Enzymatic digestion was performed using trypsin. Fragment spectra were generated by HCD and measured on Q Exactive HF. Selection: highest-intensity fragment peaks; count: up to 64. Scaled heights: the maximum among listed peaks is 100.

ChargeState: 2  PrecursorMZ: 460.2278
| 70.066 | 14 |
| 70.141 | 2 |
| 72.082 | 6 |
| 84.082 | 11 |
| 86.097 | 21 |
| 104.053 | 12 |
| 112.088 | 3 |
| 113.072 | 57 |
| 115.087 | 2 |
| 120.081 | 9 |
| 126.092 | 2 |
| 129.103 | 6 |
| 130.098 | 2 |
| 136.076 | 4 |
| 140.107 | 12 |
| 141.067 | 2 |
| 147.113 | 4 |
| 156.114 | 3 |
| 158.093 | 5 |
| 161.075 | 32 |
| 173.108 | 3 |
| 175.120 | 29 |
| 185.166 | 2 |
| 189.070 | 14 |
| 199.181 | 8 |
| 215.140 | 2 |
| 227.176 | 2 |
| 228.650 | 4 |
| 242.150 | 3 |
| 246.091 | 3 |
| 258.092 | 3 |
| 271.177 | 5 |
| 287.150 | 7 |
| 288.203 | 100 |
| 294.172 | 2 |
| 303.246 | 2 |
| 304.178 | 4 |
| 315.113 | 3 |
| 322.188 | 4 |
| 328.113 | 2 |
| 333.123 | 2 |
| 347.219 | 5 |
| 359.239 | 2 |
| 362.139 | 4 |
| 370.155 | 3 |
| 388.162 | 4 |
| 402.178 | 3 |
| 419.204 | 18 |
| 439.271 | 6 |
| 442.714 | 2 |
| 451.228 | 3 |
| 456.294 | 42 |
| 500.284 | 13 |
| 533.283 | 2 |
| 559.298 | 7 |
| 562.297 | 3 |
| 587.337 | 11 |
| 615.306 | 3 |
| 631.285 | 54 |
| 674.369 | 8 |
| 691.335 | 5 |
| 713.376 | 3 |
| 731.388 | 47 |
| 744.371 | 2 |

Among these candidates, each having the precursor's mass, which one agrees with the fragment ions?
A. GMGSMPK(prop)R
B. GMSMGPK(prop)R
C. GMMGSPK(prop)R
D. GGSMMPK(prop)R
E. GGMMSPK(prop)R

Option A, GMGSMPK(prop)R. b and y ion matches: 10 for A, 5 for B, 5 for C, 6 for D and 5 for E.

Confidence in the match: fairly high
Fragment annotation: immonium P = 70.066, immonium M = 104.053, immonium R-NH3 = 112.088, y1-NH3 = 158.093, a2 = 161.075, y1 = 175.120, b2 = 189.070, b3 = 246.091, y4++ = 294.172, b4-H2O = 315.113, b4 = 333.123, y2 = 359.239, y3-NH3 = 439.271, prec-H2O++ = 451.228, y3 = 456.294, y4 = 587.337, y5 = 674.369, y6-H2O = 713.376, y6 = 731.388